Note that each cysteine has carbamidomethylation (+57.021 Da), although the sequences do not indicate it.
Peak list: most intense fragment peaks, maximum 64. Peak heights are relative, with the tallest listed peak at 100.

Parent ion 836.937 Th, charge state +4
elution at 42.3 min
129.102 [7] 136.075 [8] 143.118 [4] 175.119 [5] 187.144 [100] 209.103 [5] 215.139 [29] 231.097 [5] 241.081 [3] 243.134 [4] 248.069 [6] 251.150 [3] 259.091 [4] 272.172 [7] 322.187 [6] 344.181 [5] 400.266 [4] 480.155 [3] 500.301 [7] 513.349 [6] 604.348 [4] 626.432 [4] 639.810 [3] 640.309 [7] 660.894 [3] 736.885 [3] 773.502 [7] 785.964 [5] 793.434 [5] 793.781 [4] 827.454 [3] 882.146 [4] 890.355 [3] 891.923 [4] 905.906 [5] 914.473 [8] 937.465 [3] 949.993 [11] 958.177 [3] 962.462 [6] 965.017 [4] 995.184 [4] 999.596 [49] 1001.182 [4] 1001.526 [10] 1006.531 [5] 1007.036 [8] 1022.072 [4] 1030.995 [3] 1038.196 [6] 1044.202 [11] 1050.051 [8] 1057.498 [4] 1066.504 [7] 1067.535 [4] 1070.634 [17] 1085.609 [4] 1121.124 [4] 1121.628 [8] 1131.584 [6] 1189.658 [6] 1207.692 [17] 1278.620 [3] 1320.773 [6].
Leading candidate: TLEETETYHAKLNEDHLLHAPEFIIKPR (99%)
Calculated monoisotopic mass: 3343.7201 Da; Share of listed intensity explained: 70%; From protein: Myomesin-1 (MYOM1, P52179); Protein positions: 257-284; Order not shown by the fragments: T1-L2, T5-Y8, K11-L12, N13-D15, H16-L17, P21-E22
Peaks accounted for: Imm-Y = 136.075, y1 = 175.119, a2 = 187.144, HA internal = 209.103, b2 = 215.139, ET internal = 231.097, EE-H2O internal = 241.081, LE internal = 243.134, HL internal = 251.150, EE internal = 259.091, y2 = 272.172, LHA internal = 322.187, b3 = 344.181, y3 = 400.266, y8^2 = 500.301, y4 = 513.349, y10^2 = 604.348, y5 = 626.432, y11^2 = 660.894, y6 = 773.502, y13^2 = 785.964, y20^3 = 793.434, y24^3 = 958.177, y16^2 = 965.017, y8 = 999.596, y25^3 = 1001.182, y26^3 = 1044.202, y9 = 1070.634, y18^2 = 1085.609, y19^2 = 1121.124, y19^2+i = 1121.628, y20^2 = 1189.658, y10 = 1207.692, y11 = 1320.773

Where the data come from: Source organism: Homo sapiens. Sample conditions: clinical group: histologically normal; time: fetal; material: heart; extract: basic reversed-phase peptide fractionation; method: basic reversed-phase fractionation, LTQ Orbitrap Elite; fraction: 10. Enzyme: trypsin. Ion dissociation was performed by HCD.